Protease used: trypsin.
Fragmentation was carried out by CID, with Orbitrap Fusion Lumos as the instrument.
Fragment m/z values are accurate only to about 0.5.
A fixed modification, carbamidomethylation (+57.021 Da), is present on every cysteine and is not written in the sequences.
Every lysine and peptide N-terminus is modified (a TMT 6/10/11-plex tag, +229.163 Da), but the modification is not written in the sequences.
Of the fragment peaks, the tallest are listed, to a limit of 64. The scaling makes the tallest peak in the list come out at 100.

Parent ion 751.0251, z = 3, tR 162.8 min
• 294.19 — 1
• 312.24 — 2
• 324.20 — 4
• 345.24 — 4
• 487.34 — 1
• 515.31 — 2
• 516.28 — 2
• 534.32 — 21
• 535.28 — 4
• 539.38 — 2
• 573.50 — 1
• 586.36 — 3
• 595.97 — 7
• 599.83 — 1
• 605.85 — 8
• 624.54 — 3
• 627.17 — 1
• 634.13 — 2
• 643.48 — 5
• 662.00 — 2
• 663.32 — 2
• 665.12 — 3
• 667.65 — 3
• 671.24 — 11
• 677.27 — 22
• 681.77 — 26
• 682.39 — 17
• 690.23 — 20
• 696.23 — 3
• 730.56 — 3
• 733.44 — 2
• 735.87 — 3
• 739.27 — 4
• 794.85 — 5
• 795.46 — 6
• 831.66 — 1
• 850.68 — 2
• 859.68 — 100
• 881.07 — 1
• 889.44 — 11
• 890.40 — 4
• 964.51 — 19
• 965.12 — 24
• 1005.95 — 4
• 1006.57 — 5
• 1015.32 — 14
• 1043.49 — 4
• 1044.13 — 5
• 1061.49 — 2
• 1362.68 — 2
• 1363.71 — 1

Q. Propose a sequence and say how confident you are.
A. EHGHSNWLGDPEEPLTGF
P(correct): 0.99

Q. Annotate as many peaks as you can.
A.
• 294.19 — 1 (?)
• 312.24 — 2 (?)
• 324.20 — 4 (y3)
• 345.24 — 4 (?)
• 487.34 — 1 (?)
• 515.31 — 2 (?)
• 516.28 — 2 (y5-H2O)
• 534.32 — 21 (y5)
• 535.28 — 4 (?)
• 539.38 — 2 (b7(2+))
• 573.50 — 1 (?)
• 586.36 — 3 (?)
• 595.97 — 7 (b8(2+))
• 599.83 — 1 (?)
• 605.85 — 8 (?)
• 624.54 — 3 (b9(2+))
• 627.17 — 1 (?)
• 634.13 — 2 (?)
• 643.48 — 5 (?)
• 662.00 — 2 (?)
• 663.32 — 2 (y6)
• 665.12 — 3 (?)
• 667.65 — 3 (?)
• 671.24 — 11 (b16-H2O(3+))
• 677.27 — 22 (b16(3+))
• 681.77 — 26 (b10(2+))
• 682.39 — 17 (?)
• 690.23 — 20 (b4)
• 696.23 — 3 (?)
• 730.56 — 3 (b11(2+))
• 733.44 — 2 (?)
• 735.87 — 3 (?)
• 739.27 — 4 (?)
• 794.85 — 5 (b12(2+))
• 795.46 — 6 (?)
• 831.66 — 1 (?)
• 850.68 — 2 (?)
• 859.68 — 100 (b13(2+))
• 881.07 — 1 (?)
• 889.44 — 11 (y8)
• 890.40 — 4 (y8 isotope)
• 964.51 — 19 (b15(2+))
• 965.12 — 24 (?)
• 1005.95 — 4 (b16-H2O(2+))
• 1006.57 — 5 (?)
• 1015.32 — 14 (b16(2+))
• 1043.49 — 4 (?)
• 1044.13 — 5 (?)
• 1061.49 — 2 (y10)
• 1362.68 — 2 (b10)
• 1363.71 — 1 (b10 isotope)

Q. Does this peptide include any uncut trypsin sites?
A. Count: 0.

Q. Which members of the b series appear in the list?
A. b4, b7, b8, b9, b10, b11, b12, b13, b15 and b16.

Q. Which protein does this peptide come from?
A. Atlastin-3 (Atl3, Q0ZHH6), residues 89 to 106 (other genes whose proteins hold it: 1).